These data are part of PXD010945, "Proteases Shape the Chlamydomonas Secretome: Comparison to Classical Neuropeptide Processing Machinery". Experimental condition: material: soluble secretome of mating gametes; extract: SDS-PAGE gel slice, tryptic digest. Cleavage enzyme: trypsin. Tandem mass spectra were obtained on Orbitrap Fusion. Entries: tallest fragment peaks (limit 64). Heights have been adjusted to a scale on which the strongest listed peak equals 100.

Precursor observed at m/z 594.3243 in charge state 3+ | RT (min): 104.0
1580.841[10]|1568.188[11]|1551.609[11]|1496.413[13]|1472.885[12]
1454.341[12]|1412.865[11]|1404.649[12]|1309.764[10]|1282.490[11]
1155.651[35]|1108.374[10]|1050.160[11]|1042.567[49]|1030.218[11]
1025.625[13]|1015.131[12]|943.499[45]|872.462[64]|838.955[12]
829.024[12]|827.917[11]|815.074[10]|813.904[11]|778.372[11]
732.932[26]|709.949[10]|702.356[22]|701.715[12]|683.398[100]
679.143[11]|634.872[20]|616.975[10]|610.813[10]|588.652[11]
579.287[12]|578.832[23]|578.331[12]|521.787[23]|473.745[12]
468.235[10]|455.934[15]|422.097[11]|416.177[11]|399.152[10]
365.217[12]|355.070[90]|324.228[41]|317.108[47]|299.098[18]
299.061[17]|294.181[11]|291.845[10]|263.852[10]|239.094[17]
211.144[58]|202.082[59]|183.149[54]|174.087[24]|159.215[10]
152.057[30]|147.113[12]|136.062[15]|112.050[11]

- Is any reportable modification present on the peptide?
  No, none to report.

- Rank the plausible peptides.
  {"NSDVPLLVAGIHEAAFK": 0.99}

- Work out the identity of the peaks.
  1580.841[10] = none|1568.188[11] = none|1551.609[11] = none|1496.413[13] = none|1472.885[12] = none
1454.341[12] = none|1412.865[11] = none|1404.649[12] = none|1309.764[10] = none|1282.490[11] = none
1155.651[35] = y11|1108.374[10] = none|1050.160[11] = none|1042.567[49] = y10|1030.218[11] = none
1025.625[13] = none|1015.131[12] = none|943.499[45] = y9|872.462[64] = y8|838.955[12] = none
829.024[12] = none|827.917[11] = none|815.074[10] = none|813.904[11] = none|778.372[11] = none
732.932[26] = y14²⁺|709.949[10] = none|702.356[22] = y6|701.715[12] = none|683.398[100] = y13²⁺
679.143[11] = none|634.872[20] = y12²⁺|616.975[10] = none|610.813[10] = none|588.652[11] = precursor-NH3³⁺
579.287[12] = none|578.832[23] = none|578.331[12] = y11²⁺|521.787[23] = y10²⁺|473.745[12] = none
468.235[10] = none|455.934[15] = none|422.097[11] = none|416.177[11] = b4|399.152[10] = b4-NH3
365.217[12] = y3|355.070[90] = none|324.228[41] = internal PLL|317.108[47] = b3|299.098[18] = b3-H2O
299.061[17] = none|294.181[11] = y2|291.845[10] = none|263.852[10] = none|239.094[17] = none
211.144[58] = internal PL|202.082[59] = b2|183.149[54] = internal PL-CO|174.087[24] = a2|159.215[10] = none
152.057[30] = none|147.113[12] = y1|136.062[15] = none|112.050[11] = none

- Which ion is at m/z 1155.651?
  You are looking at y11 at m/z 1155.651, which corresponds to the last 11 residues (LVAGIHEAAFK), charge 1+.

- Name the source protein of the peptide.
  Uncharacterized protein (CHLRE_06g283800v5, A0A2K3DPU1), residues 483 to 499.

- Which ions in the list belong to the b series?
  b2, b3 and b4.

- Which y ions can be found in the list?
  y1, y2, y3, y6, y8, y9, y10, y11, y12, y13 and y14.